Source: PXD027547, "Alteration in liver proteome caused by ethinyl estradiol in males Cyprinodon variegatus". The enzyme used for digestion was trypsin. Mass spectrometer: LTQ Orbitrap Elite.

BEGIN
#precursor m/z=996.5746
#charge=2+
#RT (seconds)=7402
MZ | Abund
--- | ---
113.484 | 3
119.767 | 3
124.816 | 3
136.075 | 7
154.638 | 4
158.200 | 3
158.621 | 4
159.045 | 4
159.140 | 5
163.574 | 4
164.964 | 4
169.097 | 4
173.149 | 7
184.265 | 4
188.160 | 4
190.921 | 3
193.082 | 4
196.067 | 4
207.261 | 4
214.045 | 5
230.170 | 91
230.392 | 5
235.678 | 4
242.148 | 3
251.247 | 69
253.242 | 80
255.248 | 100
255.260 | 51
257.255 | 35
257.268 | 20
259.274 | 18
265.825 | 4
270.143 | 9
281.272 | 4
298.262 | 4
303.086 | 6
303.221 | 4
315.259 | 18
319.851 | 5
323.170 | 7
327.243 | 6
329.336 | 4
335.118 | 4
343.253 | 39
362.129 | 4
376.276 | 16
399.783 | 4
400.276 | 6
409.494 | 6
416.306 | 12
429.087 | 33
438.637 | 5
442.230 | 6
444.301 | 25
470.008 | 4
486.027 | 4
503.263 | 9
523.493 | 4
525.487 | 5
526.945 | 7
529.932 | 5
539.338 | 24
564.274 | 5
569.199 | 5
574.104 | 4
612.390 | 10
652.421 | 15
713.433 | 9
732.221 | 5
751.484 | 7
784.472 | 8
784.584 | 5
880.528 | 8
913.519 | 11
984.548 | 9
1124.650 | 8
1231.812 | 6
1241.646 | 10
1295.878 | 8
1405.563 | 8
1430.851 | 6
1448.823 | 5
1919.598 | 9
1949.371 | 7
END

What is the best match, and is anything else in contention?
[TMT6plex]-LTPATAEAQEVIYK[TMT6plex]
Chance of being right: 0.99

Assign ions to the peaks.
136.075 (imm. Y), 230.170 (tag ion), 270.143 (int. TPA), 315.259 (a1), 343.253 (b1), 376.276 (y1), 416.306 (a2), 444.301 (b2), 539.338 (y2), 612.390 (b4), 652.421 (y3), 713.433 (b5), 751.484 (y4), 784.472 (b6), 880.528 (y5), 913.519 (b7), 984.548 (b8), 1241.646 (b10)